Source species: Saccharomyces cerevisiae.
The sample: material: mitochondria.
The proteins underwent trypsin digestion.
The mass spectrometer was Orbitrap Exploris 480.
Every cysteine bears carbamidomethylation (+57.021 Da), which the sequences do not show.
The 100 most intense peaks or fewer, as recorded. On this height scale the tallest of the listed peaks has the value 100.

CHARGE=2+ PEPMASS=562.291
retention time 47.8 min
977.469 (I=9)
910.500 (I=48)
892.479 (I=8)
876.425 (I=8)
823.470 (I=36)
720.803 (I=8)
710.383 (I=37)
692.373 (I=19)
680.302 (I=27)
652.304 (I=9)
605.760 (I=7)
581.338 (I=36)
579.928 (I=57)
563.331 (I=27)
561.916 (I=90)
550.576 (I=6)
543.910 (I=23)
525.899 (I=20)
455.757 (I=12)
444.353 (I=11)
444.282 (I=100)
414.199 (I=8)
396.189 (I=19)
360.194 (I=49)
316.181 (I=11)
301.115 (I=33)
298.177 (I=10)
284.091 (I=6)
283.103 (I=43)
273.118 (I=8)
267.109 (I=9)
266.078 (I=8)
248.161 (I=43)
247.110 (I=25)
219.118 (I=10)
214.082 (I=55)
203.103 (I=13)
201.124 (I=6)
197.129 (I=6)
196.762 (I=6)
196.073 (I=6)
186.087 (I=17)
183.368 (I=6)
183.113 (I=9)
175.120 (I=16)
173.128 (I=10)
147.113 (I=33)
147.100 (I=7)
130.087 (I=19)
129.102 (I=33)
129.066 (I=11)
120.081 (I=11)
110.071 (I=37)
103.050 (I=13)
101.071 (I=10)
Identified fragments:
| m/z | ion |
|---|---|
| 147.113 | y1 |
| 248.161 | y2 |
| 444.282 | y4 |
| 581.338 | y5 |
| 710.383 | y6 |
| 823.470 | y7 |
| 910.500 | y8 |
| 455.757 | y8^2 |
| 214.082 | b2 |
| 301.115 | b3 |
| 414.199 | b4 |
| 680.302 | b6 |
| 876.425 | b8 |
| 977.469 | b9 |
| 129.102 | y1-H2O |
| 130.087 | y1-NH3 |
| 692.373 | y6-H2O |
| 196.073 | b2-H2O |
| 283.103 | b3-H2O |
| 284.091 | b3-NH3 |
| 396.189 | b4-H2O |
| 186.087 | a2 |
| 273.118 | a3 |
| 652.304 | a6 |
| 173.128 | internal SL-CO |
| 183.113 | internal SL-H2O |
| 197.129 | internal PV |
| 201.124 | internal SL |
| 267.109 | internal EH |
| 298.177 | internal PVT |
| 101.071 | immonium Q |
| 110.071 | immonium H |
Matches:
1) [Formyl]-GQSLEHPVTK (strong)
Modified residues: formylation on the N-terminus
Molecular formula: C48H78N14O17
Matched intensity: 63%
Bond coverage: 7 of 9
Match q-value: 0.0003
Protein match: Small ribosomal subunit protein mS45 (MRPS35, P53292)
Protein positions: 95-104
Species: Saccharomyces cerevisiae
Observed mass: 1122.567 Da
Stretches of unproven order: G1-Q2, P7-V8